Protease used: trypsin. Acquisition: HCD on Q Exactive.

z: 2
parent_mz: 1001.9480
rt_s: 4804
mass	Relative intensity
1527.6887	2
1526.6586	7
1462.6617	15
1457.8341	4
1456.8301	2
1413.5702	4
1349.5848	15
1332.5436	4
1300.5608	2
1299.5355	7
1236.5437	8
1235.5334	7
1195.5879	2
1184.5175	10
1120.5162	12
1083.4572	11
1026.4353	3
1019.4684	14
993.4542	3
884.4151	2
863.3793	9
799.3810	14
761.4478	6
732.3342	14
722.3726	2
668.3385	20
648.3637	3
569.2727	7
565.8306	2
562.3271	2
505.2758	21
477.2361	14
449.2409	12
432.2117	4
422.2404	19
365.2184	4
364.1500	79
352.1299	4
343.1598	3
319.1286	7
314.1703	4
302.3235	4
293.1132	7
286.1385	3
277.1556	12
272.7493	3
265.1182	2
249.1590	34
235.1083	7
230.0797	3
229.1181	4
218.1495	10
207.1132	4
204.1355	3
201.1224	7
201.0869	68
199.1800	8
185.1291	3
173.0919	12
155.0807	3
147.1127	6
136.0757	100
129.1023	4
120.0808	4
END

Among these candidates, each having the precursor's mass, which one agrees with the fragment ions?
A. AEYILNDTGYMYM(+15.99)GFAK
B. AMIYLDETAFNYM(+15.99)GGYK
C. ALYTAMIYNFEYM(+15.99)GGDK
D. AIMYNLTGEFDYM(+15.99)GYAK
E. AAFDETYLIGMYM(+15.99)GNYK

Select A (AEYILNDTGYMYM(+15.99)GFAK).

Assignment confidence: near certain
Peaks accounted for: 147.1127 (y1), 218.1495 (y2), 365.2184 (y3), 422.2404 (y4), 569.2727 (y5), 732.3342 (y6), 863.3793 (y7), 1026.4353 (y8), 1083.4572 (y9), 1184.5175 (y10), 1299.5355 (y11), 1413.5702 (y12), 1526.6586 (y13), 201.0869 (b2), 364.1500 (b3), 477.2361 (b4), 129.1023 (y1-H2O), 201.1224 (y2-NH3), 505.2758 (y5-CH4SO), 668.3385 (y6-CH4SO), 799.3810 (y7-CH4SO), 1019.4684 (y9-CH4SO), 1120.5162 (y10-CH4SO), 1235.5334 (y11-CH4SO), 1349.5848 (y12-CH4SO), 1462.6617 (y13-CH4SO), 173.0919 (a2), 449.2409 (a4), 249.1590 (internal YI-CO), 265.1182 (internal EY-CO), 277.1556 (internal YI), 293.1132 (internal EY), 343.1598 (internal LND), 352.1299 (internal GYM), 120.0808 (imm(F)), 136.0757 (imm(Y)), 1236.5437 (y11-CH4SO M+1)